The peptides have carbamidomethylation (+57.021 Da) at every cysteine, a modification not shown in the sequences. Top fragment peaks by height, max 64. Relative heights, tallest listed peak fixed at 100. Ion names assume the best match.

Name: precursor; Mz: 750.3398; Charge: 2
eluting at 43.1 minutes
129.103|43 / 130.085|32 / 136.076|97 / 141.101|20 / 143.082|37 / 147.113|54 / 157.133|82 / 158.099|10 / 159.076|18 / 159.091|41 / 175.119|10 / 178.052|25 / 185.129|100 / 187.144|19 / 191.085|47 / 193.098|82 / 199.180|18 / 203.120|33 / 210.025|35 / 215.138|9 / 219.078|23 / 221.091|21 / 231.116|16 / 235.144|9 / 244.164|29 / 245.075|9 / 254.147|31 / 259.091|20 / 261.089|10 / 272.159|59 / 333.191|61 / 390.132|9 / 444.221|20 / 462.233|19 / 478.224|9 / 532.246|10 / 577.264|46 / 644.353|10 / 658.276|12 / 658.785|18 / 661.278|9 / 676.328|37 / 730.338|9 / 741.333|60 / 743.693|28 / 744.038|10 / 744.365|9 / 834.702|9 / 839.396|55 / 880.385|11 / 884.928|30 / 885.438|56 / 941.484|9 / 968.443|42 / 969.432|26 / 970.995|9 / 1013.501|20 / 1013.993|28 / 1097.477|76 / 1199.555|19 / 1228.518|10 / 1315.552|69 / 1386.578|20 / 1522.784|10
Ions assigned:
y1: 147.113
y2: 333.191
y3: 462.233
y4: 577.264
y5: 676.328
y6: 839.396
y7: 968.443
y8: 1097.477
y9: 1228.518
y10: 1315.552
y10^2: 658.276
y11: 1386.578
b2: 185.129
b3: 272.159
b5: 532.246
b6: 661.278
y1-18: 129.103
y1-17: 130.085
y3-18: 444.221
b3-18: 254.147
a2: 157.133
a3: 244.164
prec-18^2: 741.333
AS internal: 159.076
SM-28 internal: 191.085
SM internal: 219.078
DE internal: 245.075
EE internal: 259.091
ME internal: 261.089
MEE internal: 390.132
imm. Y: 136.076
imm. W: 159.091
Putative peptide: LASMEEYVDEWK, probability 99%
PTMs: none
Formula: C67H98N14O23S
Theoretical neutral mass: 1498.6650 Da
Cleavages seen: 11 of 11
Protein: Uncharacterized protein (DDB_G0274265, Q86AU2)
Order taken from the database: none

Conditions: The sample material stems from Dictyostelium discoideum. O-fucosylated proteins of Dictyostelium discoideum slugs were captured by immunoprecipitation with anti-O-Ser-fucose antibodies. Wild-type AX3 was compared with a spy knockout lacking the O-fucosyltransferase, using three biological replicates with three technical replicates each. The sample: strain: AX3; genotype: wild type; treatment: immunoprecipitation with anti-O-Ser-fucose antibody; extract: anti-FOS immunoprecipitate. Peptides were produced with trypsin as the protease. How were the spectra acquired? On Q Exactive Plus, using HCD.